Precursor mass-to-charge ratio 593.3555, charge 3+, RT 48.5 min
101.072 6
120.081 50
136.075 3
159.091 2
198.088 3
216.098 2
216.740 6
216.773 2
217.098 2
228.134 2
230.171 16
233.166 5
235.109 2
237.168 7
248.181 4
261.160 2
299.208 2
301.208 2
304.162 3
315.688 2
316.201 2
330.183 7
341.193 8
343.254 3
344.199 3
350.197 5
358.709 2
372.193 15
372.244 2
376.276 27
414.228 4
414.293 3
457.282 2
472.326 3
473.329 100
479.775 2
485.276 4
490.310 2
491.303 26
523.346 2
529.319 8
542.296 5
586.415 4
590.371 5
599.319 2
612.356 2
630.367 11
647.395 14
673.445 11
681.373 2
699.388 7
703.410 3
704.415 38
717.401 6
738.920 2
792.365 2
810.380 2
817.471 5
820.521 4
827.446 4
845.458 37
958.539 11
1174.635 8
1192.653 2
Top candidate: (+229.16)-AIDTSQLFSIPK(+229.16)
Reliability: confident
Lower-ranked matches: none
Molecular formula: C76[13C]8H138N16[15N]2O23; Precursor error: +3.1 ppm; Bond coverage: 11 of 11; Neutral mass: 1777.045 Da; Order taken from the database: none
Peaks accounted for:
| m/z | ion |
|---|---|
| 101.072 | immonium Q |
| 120.081 | immonium F |
| 198.088 | internal SQ-H2O |
| 216.098 | internal SQ |
| 217.098 | internal FS-H2O |
| 230.171 | intact tag |
| 233.166 | internal LF-CO |
| 235.109 | internal FS |
| 237.168 | y2++ |
| 261.160 | internal LF |
| 301.208 | b1+ |
| 376.276 | y1+ |
| 414.293 | b2+ |
| 473.329 | y2+ |
| 529.319 | b3+ |
| 586.415 | y3+ |
| 612.356 | b4-H2O+ |
| 630.367 | b4+ |
| 673.445 | y4+ |
| 699.388 | b5-H2O+ |
| 717.401 | b5+ |
| 820.521 | y5+ |
| 827.446 | b6-H2O+ |
| 845.458 | b6+ |
| 958.539 | b7+ |
| 1174.635 | b9-H2O+ |
| 1192.653 | b9+ |

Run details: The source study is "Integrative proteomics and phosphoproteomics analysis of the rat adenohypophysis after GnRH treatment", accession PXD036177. The sample was obtained from Rattus norvegicus. Adenohypophysis lysed in 8 M urea, reduced, alkylated, trypsin digested, TMT labelled, high-pH reverse-phase fractionated, IMAC phosphopeptide enrichment; EASY-nLC 1200 nanoLC coupled to Q Exactive HF-X, DDA, MaxQuant. Experimental condition: material: adenohypophysis; multiplexed conditions: negative control and GnRH (gonadorelin) treated. Digestion was done with trypsin. Fragmentation was carried out by HCD.